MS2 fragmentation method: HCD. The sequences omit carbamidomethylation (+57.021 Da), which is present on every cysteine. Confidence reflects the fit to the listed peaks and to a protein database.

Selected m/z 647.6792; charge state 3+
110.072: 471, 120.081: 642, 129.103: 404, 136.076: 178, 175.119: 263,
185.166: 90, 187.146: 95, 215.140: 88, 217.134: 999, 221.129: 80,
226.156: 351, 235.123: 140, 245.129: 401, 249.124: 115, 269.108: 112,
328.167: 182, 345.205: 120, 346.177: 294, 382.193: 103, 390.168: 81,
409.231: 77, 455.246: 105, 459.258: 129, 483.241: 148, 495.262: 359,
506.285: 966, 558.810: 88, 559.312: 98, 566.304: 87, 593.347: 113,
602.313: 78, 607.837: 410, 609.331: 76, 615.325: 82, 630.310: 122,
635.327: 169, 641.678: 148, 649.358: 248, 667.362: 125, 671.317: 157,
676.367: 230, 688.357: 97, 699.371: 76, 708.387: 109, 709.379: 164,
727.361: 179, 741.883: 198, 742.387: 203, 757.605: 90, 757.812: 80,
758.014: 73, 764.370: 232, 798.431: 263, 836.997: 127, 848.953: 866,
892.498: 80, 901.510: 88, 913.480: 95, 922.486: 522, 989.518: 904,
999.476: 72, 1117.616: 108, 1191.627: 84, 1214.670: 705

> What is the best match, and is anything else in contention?
PFTLMHPKPKEEPPHR, 99%

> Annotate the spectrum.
{"110.072": "imm. H", "120.081": "imm. F", "175.119": "y_1", "187.146": "int. TL-CO", "215.140": "int. TL", "217.134": "a_2", "221.129": "int. FT-CO", "226.156": "int. PK", "245.129": "b_2", "249.124": "int. FT", "269.108": "int. MH", "328.167": "b_3-H2O", "346.177": "b_3", "382.193": "int. LMH", "409.231": "y_3", "459.258": "b_4", "483.241": "int. TLMH", "495.262": "y_8(2+)", "506.285": "y_4", "559.312": "y_9(2+)", "566.304": "y_14(3+)", "607.837": "y_10(2+)", "615.325": "y_15(3+)", "635.327": "y_5", "641.678": "precursor-H2O(3+)", "667.362": "y_11-H2O(2+)", "676.367": "y_11(2+)", "699.371": "a_6", "727.361": "b_6", "741.883": "y_12(2+)", "742.387": "y_12(2+) M+1", "764.370": "y_6", "798.431": "y_13(2+)", "848.953": "y_14(2+)", "913.480": "y_15-H2O(2+)", "922.486": "y_15(2+)", "989.518": "y_8", "1117.616": "y_9", "1214.670": "y_10"}